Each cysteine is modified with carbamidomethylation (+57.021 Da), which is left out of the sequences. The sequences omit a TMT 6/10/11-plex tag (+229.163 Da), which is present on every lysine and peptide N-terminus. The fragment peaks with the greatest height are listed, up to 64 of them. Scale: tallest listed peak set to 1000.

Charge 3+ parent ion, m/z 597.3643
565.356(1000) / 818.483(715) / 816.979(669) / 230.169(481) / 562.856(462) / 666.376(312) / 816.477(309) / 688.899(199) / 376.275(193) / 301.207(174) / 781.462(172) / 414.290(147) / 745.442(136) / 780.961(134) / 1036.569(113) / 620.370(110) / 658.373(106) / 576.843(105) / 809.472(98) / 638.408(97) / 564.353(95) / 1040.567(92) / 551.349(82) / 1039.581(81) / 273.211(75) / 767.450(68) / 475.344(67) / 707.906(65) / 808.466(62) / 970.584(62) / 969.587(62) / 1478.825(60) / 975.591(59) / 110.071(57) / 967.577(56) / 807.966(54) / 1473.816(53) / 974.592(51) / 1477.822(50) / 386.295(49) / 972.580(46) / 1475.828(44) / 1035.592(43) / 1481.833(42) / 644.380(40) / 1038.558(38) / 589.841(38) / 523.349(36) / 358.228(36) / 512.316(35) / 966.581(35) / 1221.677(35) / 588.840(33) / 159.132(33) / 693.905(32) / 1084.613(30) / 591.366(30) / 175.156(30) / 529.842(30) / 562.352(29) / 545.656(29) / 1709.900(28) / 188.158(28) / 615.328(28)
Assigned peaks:
  376.275 y1
  475.344 y2
  638.408 y3
  767.450 y4
  562.856 y5^2+
  620.370 y6^2+
  688.899 y7^2+
  745.442 y8^2+
  301.207 b1
  414.290 b2
  551.349 b3
  666.376 b4
  512.316 b5^2+
  576.843 b6^2+
  658.373 b7^2+
  707.906 b8^2+
  273.211 a1
  386.295 a2
  110.071 imm(H)
  230.169 cleaved tag
Sequences that fit: {"AIHDKEYVK": "99%"}
Molecular formula: C74[13C]12H139N16[15N]3O21; Calculated monoisotopic mass: 1789.0707 Da; Precursor mass error: +0.2 ppm; Explained intensity: 38%; Bond coverage: 8 of 8; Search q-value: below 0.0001; Measured neutral mass: 1789.071 Da; Residues whose order the peaks leave open: none

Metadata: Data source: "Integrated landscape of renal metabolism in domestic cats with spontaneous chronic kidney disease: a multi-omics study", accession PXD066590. The sample was taken from Felis catus. Sample conditions: material: kidney cortex. Protease: trypsin. Analysis was carried out on Orbitrap Fusion Lumos.